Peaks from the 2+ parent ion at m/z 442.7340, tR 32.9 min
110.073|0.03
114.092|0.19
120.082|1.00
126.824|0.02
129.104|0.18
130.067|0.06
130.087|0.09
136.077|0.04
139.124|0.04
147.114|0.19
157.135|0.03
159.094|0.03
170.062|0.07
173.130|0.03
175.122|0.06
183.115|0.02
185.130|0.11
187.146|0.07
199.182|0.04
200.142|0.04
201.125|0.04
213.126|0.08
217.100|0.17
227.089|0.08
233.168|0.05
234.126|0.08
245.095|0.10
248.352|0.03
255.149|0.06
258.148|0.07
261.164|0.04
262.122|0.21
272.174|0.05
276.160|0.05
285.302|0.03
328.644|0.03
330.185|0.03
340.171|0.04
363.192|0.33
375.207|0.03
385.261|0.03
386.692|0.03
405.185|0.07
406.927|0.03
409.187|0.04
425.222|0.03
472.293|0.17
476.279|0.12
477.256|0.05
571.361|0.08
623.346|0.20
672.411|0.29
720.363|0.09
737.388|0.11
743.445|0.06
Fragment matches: y1 (147.114), y2 (276.160), y3 (363.192), y4 (476.279), y5 (623.346), y6 (737.388), b2 (262.122), b3 (409.187), y1-18 (129.104), y1-17 (130.087), y2-18 (258.148), y6-17 (720.363), b2-17 (245.095), a2 (234.126), IS-28 internal (173.130), IS-18 internal (183.115), IS internal (201.125), FI-28 internal (233.168), FI internal (261.164), NFI internal (375.207), immonium F (120.082)
Peptide: FNFISEK
ID confidence: 0.99
Runners-up: none in contention
Formula: C42H61N9O12 | Theoretical neutral mass: 883.4440 Da | Share of listed intensity explained: 58% | Cleavages seen: 6 of 6 | Precursor neutral mass: 883.453 Da | Order not shown by the fragments: none

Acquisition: The peptides result from digestion with trypsin. The spectra come from Orbitrap Fusion, and fragmentation was by HCD.